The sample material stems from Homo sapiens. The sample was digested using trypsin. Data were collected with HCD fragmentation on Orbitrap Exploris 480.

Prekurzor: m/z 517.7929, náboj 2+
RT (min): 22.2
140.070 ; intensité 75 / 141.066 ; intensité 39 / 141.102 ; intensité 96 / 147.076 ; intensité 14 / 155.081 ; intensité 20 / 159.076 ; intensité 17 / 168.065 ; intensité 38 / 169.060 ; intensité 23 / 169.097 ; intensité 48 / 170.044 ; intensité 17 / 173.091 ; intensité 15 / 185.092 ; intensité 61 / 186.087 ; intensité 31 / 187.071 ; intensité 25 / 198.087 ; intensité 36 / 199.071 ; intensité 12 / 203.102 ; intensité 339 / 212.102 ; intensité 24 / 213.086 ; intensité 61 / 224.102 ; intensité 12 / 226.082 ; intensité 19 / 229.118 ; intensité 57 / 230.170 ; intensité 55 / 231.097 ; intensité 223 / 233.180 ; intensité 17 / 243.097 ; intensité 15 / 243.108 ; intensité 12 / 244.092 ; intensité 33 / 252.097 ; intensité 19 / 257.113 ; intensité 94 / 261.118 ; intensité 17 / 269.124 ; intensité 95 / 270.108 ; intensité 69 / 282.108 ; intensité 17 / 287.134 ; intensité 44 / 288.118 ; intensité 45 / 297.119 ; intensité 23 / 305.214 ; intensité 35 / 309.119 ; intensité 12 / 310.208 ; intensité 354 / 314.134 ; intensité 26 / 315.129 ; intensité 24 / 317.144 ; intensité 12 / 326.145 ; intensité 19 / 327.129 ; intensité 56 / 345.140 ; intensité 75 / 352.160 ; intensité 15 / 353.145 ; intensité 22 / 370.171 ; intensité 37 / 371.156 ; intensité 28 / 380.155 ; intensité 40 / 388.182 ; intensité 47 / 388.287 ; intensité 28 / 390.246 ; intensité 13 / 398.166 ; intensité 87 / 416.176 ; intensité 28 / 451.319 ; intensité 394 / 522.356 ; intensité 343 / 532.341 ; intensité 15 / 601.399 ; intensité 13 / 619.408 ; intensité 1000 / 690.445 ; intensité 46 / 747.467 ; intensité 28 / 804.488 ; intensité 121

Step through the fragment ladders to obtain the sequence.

Charge 2+ and m/z 517.7929 put the neutral mass of the precursor at 1033.571 Da.

The y ladder begins at 19.018 (water plus a proton) and is read from the C-terminus:
y1 451.319: +432.301 = K(+304.21)
y2 522.356: +71.037 = A
y3 619.408: +97.052 = P
y4 690.445: +71.037 = A
y5 747.467: +57.022 = G
y6 804.488: +57.021 = G
Interval from the last y ion to the full peptide (MH+): 230.09 = tentatively E + T, or M + V, order unknown

We read the b series from the N-terminus, starting from a proton (1.007):
b2 231.097: +230.090 = tentatively E + T, or M + V, order unknown
b3 288.118: +57.021 = G
b4 345.140: +57.022 = G
b5 416.176: +71.036 = A
Gap between the last b ion and the whole peptide (MH+, less water): 600.39 = an open gap

Partial sequence: <230.090>GGAPAK[TMTpro].

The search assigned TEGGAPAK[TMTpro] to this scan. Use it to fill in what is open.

TE weighs 230.090, for the gap of 230.090.
Its calculated mass is 1033.573 Da, and the precursor gives 1033.571.

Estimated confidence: very high
Labelled peaks: 141.10 internal-AP-CO, 159.08 internal-EG-CO, 169.06 internal-EG-H2O, 169.10 internal-AP, 186.09 internal-GGA, 187.07 internal-EG, 203.10 a_2, 213.09 b_2-H2O, 226.08 internal-EGG-H2O, 231.10 b_2, 244.09 internal-EGG, 270.11 b_3-H2O, 288.12 b_3, 305.21 whole tag, 315.13 internal-EGGA, 317.14 a_4, 327.13 b_4-H2O, 345.14 b_4, 388.18 a_5, 398.17 b_5-H2O, 416.18 b_5, 451.32 y_1, 522.36 y_2, 601.40 y_3-H2O, 619.41 y_3, 690.45 y_4, 747.47 y_5, 804.49 y_6